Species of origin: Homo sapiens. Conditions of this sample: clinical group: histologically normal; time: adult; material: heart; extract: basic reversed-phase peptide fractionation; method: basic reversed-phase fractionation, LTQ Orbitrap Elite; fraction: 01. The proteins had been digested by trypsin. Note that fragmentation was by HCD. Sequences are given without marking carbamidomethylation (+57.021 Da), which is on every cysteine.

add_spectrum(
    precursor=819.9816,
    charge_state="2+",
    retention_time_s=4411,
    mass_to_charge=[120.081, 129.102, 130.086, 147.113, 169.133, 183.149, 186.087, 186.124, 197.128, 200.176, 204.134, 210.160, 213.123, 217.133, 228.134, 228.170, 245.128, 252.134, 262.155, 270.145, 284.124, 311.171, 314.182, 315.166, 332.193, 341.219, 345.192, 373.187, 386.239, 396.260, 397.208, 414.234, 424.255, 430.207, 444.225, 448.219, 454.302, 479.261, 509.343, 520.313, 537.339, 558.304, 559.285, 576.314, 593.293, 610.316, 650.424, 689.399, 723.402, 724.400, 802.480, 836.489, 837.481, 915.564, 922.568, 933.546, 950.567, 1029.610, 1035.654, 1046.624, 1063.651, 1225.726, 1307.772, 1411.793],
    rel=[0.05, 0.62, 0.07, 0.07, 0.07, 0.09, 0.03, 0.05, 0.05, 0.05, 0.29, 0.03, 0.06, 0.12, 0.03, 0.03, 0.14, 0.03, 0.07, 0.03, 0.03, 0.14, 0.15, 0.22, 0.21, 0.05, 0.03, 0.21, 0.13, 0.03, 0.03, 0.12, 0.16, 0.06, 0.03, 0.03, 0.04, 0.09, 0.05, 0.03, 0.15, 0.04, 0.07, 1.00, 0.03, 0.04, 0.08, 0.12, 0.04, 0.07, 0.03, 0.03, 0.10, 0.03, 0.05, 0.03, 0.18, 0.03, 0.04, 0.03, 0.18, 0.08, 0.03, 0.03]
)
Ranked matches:
1. KVGEPVNLLIPFQGK (99%)
Formula: C77H127N19O20
From protein: Myosin-binding protein C, cardiac-type (MYBPC3, Q14896)
Protein positions: 986-1000
Observed mass: 1637.949 Da
Fragment matches:
147.11  y1
204.13  y2
332.19  y3
479.26  y4
576.31  y5
689.40  y6
802.48  y7
915.56  y8
1029.61  y9
1225.73  y11
1411.79  y13
228.17  b2
414.23  b4
724.40  b7
837.48  b8
950.57  b9
1063.65  b10
1307.77  b12
129.10  y1-H2O
130.09  y1-NH3
186.12  y2-H2O
314.18  y3-H2O
315.17  y3-NH3
559.29  y5-NH3
210.16  b2-H2O
397.21  b4-NH3
933.55  b9-NH3
1046.62  b10-NH3
200.18  a2
386.24  a4
922.57  a9
1035.65  a10
169.13  internal PV-CO
186.09  internal QG
197.13  internal PV
217.13  internal PF-CO
228.13  internal NL
245.13  internal PF
284.12  internal GEP
311.17  internal PVN
341.22  internal NLL
373.19  internal PFQ
424.26  internal PVNL
430.21  internal PFQG
454.30  internal NLLI
537.34  internal PVNLL
650.42  internal PVNLLI
120.08  imm. F